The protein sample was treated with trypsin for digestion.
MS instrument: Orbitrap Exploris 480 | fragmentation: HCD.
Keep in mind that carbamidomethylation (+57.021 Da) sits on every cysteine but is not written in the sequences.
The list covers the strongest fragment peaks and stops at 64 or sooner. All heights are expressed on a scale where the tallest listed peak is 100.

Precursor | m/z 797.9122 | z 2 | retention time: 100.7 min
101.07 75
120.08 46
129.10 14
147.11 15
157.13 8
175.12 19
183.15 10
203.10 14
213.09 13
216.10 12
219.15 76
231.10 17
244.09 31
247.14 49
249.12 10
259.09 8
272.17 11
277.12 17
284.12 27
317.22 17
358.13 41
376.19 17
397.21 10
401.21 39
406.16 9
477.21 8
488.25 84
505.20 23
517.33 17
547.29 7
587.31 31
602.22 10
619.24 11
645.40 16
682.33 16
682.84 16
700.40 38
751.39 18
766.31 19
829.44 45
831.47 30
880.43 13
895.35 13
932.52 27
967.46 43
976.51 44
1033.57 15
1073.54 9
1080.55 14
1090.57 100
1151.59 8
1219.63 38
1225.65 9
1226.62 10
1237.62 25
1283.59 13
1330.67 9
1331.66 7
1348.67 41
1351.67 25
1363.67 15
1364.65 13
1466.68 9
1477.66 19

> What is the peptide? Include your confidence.
VFEEGTTWQSLGLK
Est. probability: 0.99
Also possible: none close

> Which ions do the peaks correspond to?
101.07: immonium Q | 120.08: immonium F | 129.10: y1-H2O | 147.11: y1 | 219.15: a2 | 247.14: b2 | 317.22: y3 | 376.19: b3 | 406.16: int FEE | 517.33: y5 | 831.47: y7 | 932.52: y8 | 1033.57: y9 | 1219.63: y11 | 1330.67: y12-H2O | 1331.66: y12-NH3 | 1348.67: y12

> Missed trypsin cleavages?
No missed sites.